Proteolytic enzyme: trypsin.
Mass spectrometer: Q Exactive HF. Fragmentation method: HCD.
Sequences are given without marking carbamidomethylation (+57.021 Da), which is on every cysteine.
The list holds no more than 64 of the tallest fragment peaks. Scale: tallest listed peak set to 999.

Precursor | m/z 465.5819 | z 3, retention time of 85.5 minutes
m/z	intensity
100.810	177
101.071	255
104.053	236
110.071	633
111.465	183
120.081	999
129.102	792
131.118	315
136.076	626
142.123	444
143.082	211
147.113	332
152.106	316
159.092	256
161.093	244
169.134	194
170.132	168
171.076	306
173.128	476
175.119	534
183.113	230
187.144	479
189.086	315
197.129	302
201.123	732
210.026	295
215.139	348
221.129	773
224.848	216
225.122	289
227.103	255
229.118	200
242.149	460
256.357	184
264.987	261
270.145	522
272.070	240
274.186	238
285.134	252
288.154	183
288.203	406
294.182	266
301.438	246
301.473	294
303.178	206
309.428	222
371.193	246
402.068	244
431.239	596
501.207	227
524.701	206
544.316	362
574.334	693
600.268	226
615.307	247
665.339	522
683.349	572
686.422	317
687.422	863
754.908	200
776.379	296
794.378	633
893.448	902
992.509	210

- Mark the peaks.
  147.113 = y1; 294.182 = y2; 431.239 = y3; 665.339 = y5; 794.378 = y6; 893.448 = y7; 992.509 = y8; 215.139 = b2; 129.102 = y1-H2O; 776.379 = y6-H2O; 197.129 = b2-H2O; 187.144 = a2; 270.145 = internal-STV-H2O; 288.154 = internal-STV; 501.207 = internal-ESFH; 110.071 = imm. H; 120.081 = imm. F

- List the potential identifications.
    LTSTVVESFHFK (almost certain, 99%)

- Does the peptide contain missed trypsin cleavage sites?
  It has none.

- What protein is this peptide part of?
  Sodium-dependent phosphate transport protein 2B (SLC34A2, F1S5A6), residues 232 to 243; it is shared, with other genes numbering 2.